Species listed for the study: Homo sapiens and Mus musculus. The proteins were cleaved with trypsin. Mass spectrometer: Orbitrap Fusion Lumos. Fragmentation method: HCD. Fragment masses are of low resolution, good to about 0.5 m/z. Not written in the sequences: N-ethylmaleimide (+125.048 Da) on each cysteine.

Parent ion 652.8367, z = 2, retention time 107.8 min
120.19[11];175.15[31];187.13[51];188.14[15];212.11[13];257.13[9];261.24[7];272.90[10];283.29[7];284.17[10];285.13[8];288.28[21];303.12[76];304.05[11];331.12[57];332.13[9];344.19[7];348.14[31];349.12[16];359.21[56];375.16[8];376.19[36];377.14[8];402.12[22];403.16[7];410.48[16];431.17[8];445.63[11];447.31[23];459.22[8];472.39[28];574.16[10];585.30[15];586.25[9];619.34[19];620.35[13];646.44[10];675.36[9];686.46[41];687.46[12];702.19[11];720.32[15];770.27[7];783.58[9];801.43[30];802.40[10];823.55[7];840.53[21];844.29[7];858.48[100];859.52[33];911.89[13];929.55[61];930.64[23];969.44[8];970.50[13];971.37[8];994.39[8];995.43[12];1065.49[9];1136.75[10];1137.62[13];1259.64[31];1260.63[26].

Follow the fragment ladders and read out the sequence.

For the precursor at m/z 652.8367 in charge state 2+, the neutral mass is 1303.659 Da.

Here is the y series, read from the C-terminus and starting from water plus a proton (19.018):
y1 175.15: +156.13 = R
y2 288.28: +113.13 = L/I
y3 359.21: +70.93 = A
y4 472.39: +113.18 = L/I
y5 585.30: +112.91 = L/I
y6 686.46: +101.16 = T
y7 801.43: +114.97 = D
y8 858.48: +57.05 = G
y9 929.55: +71.07 = A
What is left from the last y ion to MH+: 375.12 = perhaps C(+125.05) + F, or C(+125.05) + M(+15.99) (order unknown)

b series read N-terminus first; origin at a proton (1.007):
b2 376.19: +375.18 = perhaps C(+125.05) + F, or C(+125.05) + M(+15.99) (order unknown)
b3 447.31: +71.12 = A
b5 619.34: +172.03 = perhaps A + T, or D + G (order unknown)
b6 720.32: +100.98 = T

Reading, N- to C-terminus: {375.18}AGDTLLALR (unresolved stretches are given as masses). L is written for L/I.

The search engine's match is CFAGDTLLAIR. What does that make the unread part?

Gap 375.18 -> C[Nethylmaleimide]F (375.125)
The peptide's calculated mass is 1303.659 Da.

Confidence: confident
What each peak is:
175.15: y1 +R
288.28: y2 +I
359.21: y3 +A
472.39: y4 +L
585.30: y5 +L
686.46: y6 +T
344.19: y6++
801.43: y7 +D
858.48: y8 +G
929.55: y9 +A
376.19: b2 +CF
447.31: b3 +A
619.34: b5 +GD
720.32: b6 +T
840.53: y8-H2O
702.19: b6-H2O
348.14: a2
120.19: immonium F
377.14: b2 isotope
687.46: y6 isotope
802.40: y7 isotope
859.52: y8 isotope
930.64: y9 isotope